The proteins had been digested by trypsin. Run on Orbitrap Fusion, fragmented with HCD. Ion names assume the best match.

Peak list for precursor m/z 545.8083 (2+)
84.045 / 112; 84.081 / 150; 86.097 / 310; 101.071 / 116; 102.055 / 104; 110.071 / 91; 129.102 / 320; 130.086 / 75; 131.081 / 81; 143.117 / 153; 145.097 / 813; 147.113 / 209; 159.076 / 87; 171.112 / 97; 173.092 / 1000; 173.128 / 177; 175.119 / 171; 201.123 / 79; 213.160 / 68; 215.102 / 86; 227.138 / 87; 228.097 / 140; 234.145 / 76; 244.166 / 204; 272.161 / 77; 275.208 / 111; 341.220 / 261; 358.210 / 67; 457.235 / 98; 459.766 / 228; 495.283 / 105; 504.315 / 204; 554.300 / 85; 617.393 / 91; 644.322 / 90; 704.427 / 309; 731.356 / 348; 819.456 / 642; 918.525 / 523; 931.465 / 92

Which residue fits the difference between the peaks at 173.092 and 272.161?
Gap 99.069: valine (V), residue mass 99.068.

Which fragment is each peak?
84.045,Q-NH3 immonium
84.081,K-NH3 immonium
86.097,L/I immonium
101.071,Q immonium
129.102,y1-H2O
130.086,y1-NH3
143.117,internal AV-CO
145.097,a2
147.113,y1
171.112,internal AV
173.092,b2
173.128,internal SI-CO
201.123,internal SI
215.102,internal VD
244.166,a3
272.161,b3
275.208,y2
358.210,internal TQK
459.766,y8^2
495.283,y9^2
504.315,y4
617.393,y5
704.427,y6
819.456,y7
918.525,y8

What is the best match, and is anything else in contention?
TAVDSITQKK
Certainty: near certain, 99%

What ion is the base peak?
m/z 173.092 is labelled b2, which refers to the first 2 residues (TA), charge 1+.